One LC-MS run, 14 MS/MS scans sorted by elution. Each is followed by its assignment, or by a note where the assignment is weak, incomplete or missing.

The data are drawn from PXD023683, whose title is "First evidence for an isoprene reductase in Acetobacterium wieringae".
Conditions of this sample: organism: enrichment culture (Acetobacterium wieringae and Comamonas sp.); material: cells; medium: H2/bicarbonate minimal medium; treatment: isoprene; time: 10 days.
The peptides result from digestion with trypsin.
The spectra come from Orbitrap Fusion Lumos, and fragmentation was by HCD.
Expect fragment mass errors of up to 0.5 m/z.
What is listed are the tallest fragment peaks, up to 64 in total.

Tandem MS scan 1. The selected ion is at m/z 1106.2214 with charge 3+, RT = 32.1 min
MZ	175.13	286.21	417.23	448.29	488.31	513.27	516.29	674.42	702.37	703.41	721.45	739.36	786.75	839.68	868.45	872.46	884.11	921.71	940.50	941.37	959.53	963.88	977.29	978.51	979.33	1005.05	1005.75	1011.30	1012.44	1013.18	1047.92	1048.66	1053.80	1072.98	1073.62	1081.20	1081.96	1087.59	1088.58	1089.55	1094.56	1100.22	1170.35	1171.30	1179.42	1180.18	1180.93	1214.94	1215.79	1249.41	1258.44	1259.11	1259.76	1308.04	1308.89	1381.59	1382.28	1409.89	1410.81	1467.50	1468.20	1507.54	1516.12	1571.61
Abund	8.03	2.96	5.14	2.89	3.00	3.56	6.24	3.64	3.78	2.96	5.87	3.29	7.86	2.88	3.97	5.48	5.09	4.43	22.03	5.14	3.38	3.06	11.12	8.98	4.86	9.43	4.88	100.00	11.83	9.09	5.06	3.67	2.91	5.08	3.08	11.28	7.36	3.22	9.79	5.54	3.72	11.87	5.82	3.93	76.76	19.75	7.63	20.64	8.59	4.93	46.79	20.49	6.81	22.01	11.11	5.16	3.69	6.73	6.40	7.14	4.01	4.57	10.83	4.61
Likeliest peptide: VGEPN(+0.98)GFVSAPVHASVSGTVVAVEERPHASGDR at M+1 (probable)
Peak assignments: y30+++ 1011.30 | y23++ 1179.42 | y25++ 1258.44 | y28+++ 940.50 | y26++ 1308.04 | y24++ 1214.94 | parent-H2O+++ 1100.22 | y21++ 1081.20 | y19++ 977.29 | y30++ 1516.12 | y30-H2O+++ 1005.05 | y1+ 175.13 | y29++ 1467.50 | y28++ 1409.89 | y4-NH3+ 417.23 | y17++ 884.11 | b7+ 702.37 | b10+ 959.53 | y7+ 739.36 | b3+ 286.21 | y8++ 448.29

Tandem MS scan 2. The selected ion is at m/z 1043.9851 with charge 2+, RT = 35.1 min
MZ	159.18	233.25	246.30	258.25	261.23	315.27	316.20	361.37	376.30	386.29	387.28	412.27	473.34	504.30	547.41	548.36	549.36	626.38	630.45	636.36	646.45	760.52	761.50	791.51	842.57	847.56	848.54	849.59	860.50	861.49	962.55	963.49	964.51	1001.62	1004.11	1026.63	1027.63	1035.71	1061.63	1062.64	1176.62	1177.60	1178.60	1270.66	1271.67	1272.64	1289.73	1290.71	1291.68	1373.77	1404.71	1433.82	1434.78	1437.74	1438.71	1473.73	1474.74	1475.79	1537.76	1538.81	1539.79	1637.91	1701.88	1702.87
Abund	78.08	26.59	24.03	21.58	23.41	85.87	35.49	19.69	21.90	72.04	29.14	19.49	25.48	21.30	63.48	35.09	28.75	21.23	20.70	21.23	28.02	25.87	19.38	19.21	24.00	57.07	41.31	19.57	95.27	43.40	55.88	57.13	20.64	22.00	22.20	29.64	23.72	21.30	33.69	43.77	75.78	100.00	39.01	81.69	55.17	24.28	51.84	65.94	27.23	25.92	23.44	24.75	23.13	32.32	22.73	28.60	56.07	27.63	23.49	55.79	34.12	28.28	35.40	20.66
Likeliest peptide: GAWAYTM(+15.99)IDVDSNVGEDVK at M+1 (likely) / GAWAYTM(+15.99)IDVDSN(+0.98)VGEDVK (unlikely)
Deamidation and a 13C precursor both add about 1 Da.
Peak assignments for the first candidate: b3+ 315.27 | immonium W 159.18 | y11+ 1176.62 | b4+ 386.29 | y5+ 547.41 | y8+ 847.56 | y9+ 962.55 | y12+ 1289.73 | y10+ 1061.63 | b5+ 549.36 | y6+ 646.45 | y7+ 760.52 | y4-NH3+ 473.34 | y2+ 246.30 | y14+ 1537.76 | y3+ 361.37

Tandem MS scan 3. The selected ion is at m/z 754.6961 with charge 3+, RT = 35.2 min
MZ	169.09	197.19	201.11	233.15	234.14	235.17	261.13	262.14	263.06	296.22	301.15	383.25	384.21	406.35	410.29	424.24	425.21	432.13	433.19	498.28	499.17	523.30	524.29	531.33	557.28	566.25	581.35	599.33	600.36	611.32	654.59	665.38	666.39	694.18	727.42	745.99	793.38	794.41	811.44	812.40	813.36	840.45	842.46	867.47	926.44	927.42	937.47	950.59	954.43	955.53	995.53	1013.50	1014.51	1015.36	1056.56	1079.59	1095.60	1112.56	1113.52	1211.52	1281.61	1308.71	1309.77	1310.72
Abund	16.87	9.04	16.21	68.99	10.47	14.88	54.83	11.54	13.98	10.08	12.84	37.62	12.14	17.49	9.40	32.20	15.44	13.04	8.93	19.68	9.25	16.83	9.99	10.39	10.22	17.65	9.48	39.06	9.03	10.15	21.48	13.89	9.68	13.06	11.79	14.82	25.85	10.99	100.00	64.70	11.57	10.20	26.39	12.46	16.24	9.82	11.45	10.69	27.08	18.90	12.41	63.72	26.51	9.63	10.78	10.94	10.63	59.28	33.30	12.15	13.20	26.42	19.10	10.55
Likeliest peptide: FLYVMGENPVVSDPDTN(+0.98)HVK (probable)
Peak assignments: y7+ 811.44 | a2+ 233.15 | y7+ 13C 812.40 | y9+ 1013.50 | y10+ 1112.56 | b2+ 261.13 | y5+ 599.33 | y3+ 383.25 | y10+ 13C 1113.52 | b3+ 424.24 | b8+ 954.43 | y9+ 13C 1014.51 | y12+ 1308.71 | y7-H2O+ 793.38 | y4+ 498.28 | y12+ 13C 1309.77 | b8+ 13C 955.53 | b4+ 523.30 | y8+ 926.44 | y11+ 1211.52 | y3+ 13C 384.21 | b8-NH3+ 937.47 | b7+ 840.45 | y8+ 13C 927.42 | y5-H2O+ 581.35 | y5+ 13C 600.36

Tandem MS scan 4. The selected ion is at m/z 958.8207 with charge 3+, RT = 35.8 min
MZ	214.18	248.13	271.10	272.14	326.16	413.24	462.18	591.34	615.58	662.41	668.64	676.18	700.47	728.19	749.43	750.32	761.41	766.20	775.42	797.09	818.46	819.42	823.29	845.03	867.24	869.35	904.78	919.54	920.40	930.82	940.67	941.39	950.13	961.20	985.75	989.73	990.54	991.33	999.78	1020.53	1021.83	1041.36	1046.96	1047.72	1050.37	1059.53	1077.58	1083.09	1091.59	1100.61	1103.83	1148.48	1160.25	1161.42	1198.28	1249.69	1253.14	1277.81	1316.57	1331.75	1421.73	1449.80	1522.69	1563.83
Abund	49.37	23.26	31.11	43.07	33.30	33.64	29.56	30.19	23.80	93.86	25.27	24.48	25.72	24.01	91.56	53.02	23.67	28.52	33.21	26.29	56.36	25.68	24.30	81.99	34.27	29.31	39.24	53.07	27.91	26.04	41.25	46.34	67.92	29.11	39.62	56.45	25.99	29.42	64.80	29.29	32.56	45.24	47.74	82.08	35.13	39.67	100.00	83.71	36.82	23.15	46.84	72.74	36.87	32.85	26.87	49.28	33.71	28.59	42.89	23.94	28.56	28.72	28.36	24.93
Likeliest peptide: NVGVGELLN(+0.98)GLQTETGETALKPYQEGR (probable) / NVGVGELLNGLQ(+0.98)TETGETALKPYQEGR (unlikely)
The peaks do not settle the modification site.
Peak assignments for the first candidate: y6+ 749.43 | b20++ 999.78 | y18++ 989.73 | y6+ 13C 750.32 | b2+ or y2-H2O+ 214.18 | y19++ 1046.96 | y20++ 1103.83 | y16++ 904.78 | y21++ 1160.25 | y23++ 1253.14 | b3+ 271.10 | y17++ 961.20 | y13+ 1449.80

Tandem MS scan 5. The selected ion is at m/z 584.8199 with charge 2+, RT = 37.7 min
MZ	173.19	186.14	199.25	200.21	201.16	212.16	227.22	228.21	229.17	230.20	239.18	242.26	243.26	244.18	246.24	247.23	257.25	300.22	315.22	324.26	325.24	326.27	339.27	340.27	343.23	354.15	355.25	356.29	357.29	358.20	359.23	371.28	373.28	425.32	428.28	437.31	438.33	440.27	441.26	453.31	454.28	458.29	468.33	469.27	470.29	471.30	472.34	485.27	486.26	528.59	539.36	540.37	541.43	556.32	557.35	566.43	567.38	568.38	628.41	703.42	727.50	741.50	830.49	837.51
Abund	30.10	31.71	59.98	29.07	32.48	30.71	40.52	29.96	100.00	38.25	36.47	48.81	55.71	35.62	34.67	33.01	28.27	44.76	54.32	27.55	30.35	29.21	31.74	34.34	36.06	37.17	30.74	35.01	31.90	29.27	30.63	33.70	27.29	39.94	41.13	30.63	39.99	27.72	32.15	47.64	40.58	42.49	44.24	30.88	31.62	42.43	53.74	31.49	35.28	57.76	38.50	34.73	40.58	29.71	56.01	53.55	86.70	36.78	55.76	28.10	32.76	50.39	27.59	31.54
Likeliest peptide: (+43.01)-AAELIAVPDAR (probable)
Peak assignments: y5+ 557.35 | y6+ 628.41 | b3+ 315.22 | y7+ 741.50 | y4+ 458.29 | b4+ 428.28 | b5+ 541.43 | y2+ 246.24 | y7++ 371.28 | b2+ 186.14 | y4-H2O+ 440.27

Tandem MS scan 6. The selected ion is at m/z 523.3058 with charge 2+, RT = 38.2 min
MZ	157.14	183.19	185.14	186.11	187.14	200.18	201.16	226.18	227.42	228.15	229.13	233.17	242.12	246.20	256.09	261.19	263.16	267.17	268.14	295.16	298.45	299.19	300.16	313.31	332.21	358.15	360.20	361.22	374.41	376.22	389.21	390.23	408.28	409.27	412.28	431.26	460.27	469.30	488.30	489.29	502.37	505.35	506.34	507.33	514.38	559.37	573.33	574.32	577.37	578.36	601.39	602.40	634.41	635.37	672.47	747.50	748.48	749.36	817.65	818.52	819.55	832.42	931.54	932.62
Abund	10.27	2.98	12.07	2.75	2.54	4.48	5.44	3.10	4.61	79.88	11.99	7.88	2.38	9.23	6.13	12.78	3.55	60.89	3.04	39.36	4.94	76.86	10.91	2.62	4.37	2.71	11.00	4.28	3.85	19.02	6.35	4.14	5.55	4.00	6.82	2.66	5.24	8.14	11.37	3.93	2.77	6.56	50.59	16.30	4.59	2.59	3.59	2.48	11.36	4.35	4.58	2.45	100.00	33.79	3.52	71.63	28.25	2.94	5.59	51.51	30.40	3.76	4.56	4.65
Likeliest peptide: (+43.01)-ALALGAPYVK (probable)
Peak assignments: y6+ 634.41 | b2+ 228.15 | b3+ 299.19 | y7+ 747.50 | y8+ 818.52 | y4+ 506.34 | y6+ 13C 635.37 | y8+ 13C 819.55 | y7+ 13C 748.48 | y4+ 13C 507.33 | y4-H2O+ 488.30 | y5+ 577.37 | y2+ 246.20 | b5+ 469.30 | b4+ 412.28 | parent-H2O++ 514.38 | y9+ 931.54 | a2+ 200.18 | y5+ 13C 578.36 | y3+ 409.27 | y5-H2O+ 559.37

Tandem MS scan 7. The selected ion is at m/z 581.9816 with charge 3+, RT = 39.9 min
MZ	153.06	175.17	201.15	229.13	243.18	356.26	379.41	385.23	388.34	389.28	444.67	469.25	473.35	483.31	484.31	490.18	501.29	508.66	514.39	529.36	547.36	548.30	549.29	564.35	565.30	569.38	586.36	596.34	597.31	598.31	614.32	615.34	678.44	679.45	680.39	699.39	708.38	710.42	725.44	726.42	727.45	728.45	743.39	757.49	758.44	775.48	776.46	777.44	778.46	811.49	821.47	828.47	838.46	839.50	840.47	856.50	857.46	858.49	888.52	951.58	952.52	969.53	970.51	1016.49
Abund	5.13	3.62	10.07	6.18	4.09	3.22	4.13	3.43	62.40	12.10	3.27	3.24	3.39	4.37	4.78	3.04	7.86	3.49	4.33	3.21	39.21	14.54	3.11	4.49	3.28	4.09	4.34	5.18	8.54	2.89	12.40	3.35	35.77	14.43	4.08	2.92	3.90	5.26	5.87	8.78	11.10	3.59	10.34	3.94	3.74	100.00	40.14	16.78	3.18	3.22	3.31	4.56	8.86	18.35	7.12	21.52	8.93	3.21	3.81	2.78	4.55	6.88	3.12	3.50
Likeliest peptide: IN(+0.98)NTGLLEIPMGTTLR (probable)
Peak assignments: y7+ 775.48 | y7++ 388.34 | y7+ 13C 776.46 | y5+ 547.36 | y6+ 678.44 | b8+ 856.50 | b8-NH3+ 839.50 | y5+ 13C 548.30 | y6+ 13C 679.45 | b6+ 614.32 | y3+ 389.28 | b7+ 727.45 | a2+ 201.15 | b8+ 13C 857.46 | b8-H2O+ 838.46 | b6-NH3+ 597.31 | b5+ 501.29 | b8-NH3+ 13C 840.47 | b9+ 969.53 | b2+ 229.13 | b7-NH3+ 710.42 | b6-H2O+ 596.34 | b9-NH3+ 952.52 | b5-H2O+ 483.31 | a6+ 586.36 | y7-H2O+ 757.49 | y8+ 888.52 | y1+ 175.17 | b7+ 13C 728.45 | b6+ 13C 615.34 | y5-H2O+ 529.36 | b9+ 13C 970.51 | b6-NH3+ 13C 598.31 | b9-H2O+ 951.58

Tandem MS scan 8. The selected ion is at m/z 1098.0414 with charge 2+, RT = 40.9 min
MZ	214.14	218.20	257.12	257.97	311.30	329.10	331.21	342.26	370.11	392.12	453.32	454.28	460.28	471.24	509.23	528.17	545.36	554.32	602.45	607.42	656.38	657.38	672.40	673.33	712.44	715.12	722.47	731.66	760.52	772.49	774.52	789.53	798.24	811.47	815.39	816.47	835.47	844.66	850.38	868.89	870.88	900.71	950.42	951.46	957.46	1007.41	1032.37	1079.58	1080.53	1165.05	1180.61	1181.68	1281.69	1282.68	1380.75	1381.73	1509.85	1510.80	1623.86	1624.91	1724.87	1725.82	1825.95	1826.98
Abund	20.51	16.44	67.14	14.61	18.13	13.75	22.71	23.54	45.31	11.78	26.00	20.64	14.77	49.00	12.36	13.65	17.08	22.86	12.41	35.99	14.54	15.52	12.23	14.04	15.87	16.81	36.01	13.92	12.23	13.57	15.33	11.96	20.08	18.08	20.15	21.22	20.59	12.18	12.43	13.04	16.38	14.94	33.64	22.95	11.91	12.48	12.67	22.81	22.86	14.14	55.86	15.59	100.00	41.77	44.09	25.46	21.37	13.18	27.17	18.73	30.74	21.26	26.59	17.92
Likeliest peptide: (+43.01)-VNLTTNEVTTEDLDFELAK (likely)
Peak assignments: y11+ 1281.69 | b2+ 257.12 | y10+ 1180.61 | b4+ 471.24 | b3+ 370.11 | y12+ 1380.75 | y11+ 13C 1282.68 | y6+ 722.47 | y5+ 607.42 | y8+ 950.42 | y15+ 1724.87 | y14+ 1623.86 | y16+ 1825.95 | b4-H2O+ 453.32 | y12+ 13C 1381.73 | a3+ 342.26 | y8+ 13C 951.46 | b5-H2O+ 554.32 | y9+ 1079.58 | y3+ 331.21 | y13+ 1509.85 | y15+ 13C 1725.82 | y7+ 835.47 | b7+ 815.39 | y14+ 13C 1624.91 | y16+ 13C 1826.98 | y2+ 218.20 | y10+ 13C 1181.68 | y4+ 460.28 | y13+ 13C 1510.80

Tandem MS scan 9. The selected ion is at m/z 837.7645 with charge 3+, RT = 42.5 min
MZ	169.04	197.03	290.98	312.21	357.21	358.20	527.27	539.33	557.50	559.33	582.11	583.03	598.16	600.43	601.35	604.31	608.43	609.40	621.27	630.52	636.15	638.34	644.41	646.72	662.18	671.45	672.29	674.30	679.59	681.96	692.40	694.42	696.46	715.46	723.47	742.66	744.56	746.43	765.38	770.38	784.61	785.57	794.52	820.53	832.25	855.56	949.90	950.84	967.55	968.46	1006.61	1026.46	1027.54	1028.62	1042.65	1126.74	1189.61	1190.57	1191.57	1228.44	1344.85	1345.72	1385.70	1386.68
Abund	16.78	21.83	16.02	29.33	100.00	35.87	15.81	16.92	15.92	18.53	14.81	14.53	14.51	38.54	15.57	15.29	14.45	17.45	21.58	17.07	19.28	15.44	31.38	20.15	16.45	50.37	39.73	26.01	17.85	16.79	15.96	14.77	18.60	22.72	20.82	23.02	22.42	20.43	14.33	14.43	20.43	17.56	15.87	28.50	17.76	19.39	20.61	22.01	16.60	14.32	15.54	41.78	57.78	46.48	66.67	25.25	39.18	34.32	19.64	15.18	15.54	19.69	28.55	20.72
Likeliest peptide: AGNSVALFEDYPVVGDAIASGVPLK, carrying a sodium ion in place of a proton (+21.982 Da) at an undetermined site (possible)
Peak assignments: y3+ 357.21 | y11+ 1027.54 | y7+ 671.45 | b10+ 1026.46 | b11+ 1189.61 | y6+ 600.43 | b11+ 13C 1190.57 | b4-H2O+ 312.21 | b13+ 1385.70 | y12+ or b23++ 1126.74 | b13+ 13C 1386.68 | y18++ 949.90 | y8+ 784.61 | y9+ 855.56 | y14++ 662.18 | y6+ 13C 601.35 | y19++ 1006.61

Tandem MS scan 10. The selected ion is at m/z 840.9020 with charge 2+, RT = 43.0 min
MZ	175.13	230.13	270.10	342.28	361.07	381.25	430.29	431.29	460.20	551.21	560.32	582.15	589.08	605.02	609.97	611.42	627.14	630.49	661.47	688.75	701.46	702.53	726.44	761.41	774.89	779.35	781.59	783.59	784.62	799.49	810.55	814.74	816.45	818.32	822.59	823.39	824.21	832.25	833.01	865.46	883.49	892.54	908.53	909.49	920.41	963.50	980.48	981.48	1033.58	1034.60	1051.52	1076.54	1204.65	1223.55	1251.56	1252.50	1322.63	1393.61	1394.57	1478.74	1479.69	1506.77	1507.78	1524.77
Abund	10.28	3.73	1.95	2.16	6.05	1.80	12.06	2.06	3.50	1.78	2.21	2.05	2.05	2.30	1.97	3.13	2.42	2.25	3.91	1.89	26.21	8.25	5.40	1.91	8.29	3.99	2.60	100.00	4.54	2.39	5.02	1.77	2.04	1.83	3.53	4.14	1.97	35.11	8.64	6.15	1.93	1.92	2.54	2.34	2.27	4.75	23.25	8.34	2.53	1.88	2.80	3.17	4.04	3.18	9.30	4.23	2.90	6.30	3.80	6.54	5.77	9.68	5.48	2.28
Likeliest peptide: not identified

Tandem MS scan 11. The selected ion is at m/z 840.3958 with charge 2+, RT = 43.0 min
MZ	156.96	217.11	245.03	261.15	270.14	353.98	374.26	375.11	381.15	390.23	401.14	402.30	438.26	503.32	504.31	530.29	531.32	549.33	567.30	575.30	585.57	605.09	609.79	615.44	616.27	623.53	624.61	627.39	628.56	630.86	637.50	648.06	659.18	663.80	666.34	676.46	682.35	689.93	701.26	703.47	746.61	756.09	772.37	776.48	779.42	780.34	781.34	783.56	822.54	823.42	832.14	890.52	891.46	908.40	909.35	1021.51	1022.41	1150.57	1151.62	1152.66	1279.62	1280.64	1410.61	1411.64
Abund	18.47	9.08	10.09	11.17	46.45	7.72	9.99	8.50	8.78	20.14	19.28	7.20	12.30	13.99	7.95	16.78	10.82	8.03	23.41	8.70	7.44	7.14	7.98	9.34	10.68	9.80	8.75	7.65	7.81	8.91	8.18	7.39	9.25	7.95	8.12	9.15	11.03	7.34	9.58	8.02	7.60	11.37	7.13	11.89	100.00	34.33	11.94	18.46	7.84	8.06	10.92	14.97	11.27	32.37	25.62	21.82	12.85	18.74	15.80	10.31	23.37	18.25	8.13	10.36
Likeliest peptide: (+43.01)-ILMEEIEPDEGSFK (probable)
Peak assignments: y7+ 779.42 | b2+ 270.14 | y7+ 13C 780.34 | y8+ 908.40 | y5+ 567.30 | y11+ 1279.62 | y9+ 1021.51 | y7++ 390.23 | b3+ 401.14 | y10+ 1150.57 | y11+ 13C 1280.64 | b4+ 530.29 | y10+ 13C 1151.62 | y9+ 13C 1022.41 | y4+ 438.26 | y6+ 682.35 | b5+ 659.18 | y3+ 381.15 | y12+ 1410.61 | y5-H2O+ 549.33 | b3+ 13C 402.30 | b6+ 772.37

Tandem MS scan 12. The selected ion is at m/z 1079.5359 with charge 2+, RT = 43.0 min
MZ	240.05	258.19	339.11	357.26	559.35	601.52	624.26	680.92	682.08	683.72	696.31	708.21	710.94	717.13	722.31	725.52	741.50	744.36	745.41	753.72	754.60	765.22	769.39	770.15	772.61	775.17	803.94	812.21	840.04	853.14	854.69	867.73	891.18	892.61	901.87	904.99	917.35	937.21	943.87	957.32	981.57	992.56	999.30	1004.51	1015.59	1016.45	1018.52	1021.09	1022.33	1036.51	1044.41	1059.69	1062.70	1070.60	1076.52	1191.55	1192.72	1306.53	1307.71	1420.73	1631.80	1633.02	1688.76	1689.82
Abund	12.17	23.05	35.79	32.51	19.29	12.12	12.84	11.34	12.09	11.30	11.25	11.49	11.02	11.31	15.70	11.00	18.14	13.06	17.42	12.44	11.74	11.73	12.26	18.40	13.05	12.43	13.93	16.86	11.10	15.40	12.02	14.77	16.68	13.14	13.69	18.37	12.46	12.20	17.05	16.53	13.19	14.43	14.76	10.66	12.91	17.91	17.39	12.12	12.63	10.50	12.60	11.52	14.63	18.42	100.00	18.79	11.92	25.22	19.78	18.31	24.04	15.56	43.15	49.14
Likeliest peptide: (+43.01)-ITVIGPDIDDPSFADADVVR (likely)
Peak assignments: y10+ 1076.52 | y16+ 13C 1689.82 | y16+ 1688.76 | b3-H2O+ 339.11 | b3+ 357.26 | y12+ 1306.53 | y15+ 1631.80 | b2+ 258.19 | y12+ 13C 1307.71 | y5+ 559.35 | y11+ 1191.55 | parent-H2O++ 1070.60 | y7+ 745.41 | y8+ or y17-H2O++ 892.61 | b6+ 624.26 | y11+ 13C 1192.72

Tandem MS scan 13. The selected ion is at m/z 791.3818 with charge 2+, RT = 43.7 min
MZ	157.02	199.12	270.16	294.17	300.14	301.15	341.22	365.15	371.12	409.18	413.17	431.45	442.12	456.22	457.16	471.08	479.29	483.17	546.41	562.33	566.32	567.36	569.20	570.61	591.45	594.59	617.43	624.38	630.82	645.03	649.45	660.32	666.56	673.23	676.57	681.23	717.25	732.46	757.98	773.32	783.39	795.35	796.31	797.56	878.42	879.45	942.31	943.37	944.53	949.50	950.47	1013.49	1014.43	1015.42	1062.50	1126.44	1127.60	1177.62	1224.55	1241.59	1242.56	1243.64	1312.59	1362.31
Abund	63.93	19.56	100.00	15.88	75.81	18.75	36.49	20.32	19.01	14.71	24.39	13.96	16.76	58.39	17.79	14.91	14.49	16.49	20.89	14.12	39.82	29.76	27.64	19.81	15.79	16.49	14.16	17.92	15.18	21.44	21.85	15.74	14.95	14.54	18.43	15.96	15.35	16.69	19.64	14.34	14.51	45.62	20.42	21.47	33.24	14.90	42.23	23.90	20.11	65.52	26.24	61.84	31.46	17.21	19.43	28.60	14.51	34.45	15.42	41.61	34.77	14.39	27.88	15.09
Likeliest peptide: (+43.01)-ILADLAM(+15.99)NDSNAFK (probable)
Peak assignments: b2+ 270.16 | b1+ 157.02 | y9+ 1013.49 | b4+ 456.22 | y7+ 795.35 | y8+ 942.31 | y11+ 1241.59 | y5+ 566.32 | b3+ 341.22 | y11+ 13C 1242.56 | y9+ 13C 1014.43 | y10+ 1126.44 | y12+ 1312.59 | b5+ 569.20 | y8+ 13C 943.37 | y7+ 13C 796.31 | y3+ 365.15 | b4+ 13C 457.16 | y6+ 681.23 | y2+ 294.17 | y11-NH3+ 1224.55 | y10+ 13C 1127.60 | y4+ 479.29

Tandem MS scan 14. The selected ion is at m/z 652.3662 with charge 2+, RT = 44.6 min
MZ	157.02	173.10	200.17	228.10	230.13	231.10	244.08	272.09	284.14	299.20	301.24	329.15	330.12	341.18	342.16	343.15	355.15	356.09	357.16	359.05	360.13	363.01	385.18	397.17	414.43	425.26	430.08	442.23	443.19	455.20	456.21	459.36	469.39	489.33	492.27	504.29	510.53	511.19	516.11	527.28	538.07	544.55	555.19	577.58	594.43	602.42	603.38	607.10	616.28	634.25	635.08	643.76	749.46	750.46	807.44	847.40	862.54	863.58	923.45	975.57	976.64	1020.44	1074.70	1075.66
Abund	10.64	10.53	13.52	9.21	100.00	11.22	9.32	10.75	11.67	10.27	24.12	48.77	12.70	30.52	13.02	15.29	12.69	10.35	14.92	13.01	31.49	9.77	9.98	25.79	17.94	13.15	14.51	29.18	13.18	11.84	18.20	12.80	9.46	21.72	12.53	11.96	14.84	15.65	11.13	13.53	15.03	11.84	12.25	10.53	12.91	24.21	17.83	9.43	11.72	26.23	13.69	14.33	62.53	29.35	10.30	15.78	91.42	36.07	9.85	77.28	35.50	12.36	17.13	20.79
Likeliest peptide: NN(+0.98)VLLFLENVK (likely) / N(+0.98)NVLLFLENVK (unlikely)
The peaks do not settle the modification site.
Peak assignments for the first candidate: b2+ 230.13 | y7+ 862.54 | y8+ 975.57 | y6+ 749.46 | b3+ 329.15 | y7+ 13C 863.58 | y8+ 13C 976.64 | y3+ 360.13 | y6+ 13C 750.46 | b4+ 442.23 | y5+ 602.42 | a3+ 301.24 | y4+ 489.33 | y9+ 1074.70 | y9++ 538.07 | b4-NH3+ 425.26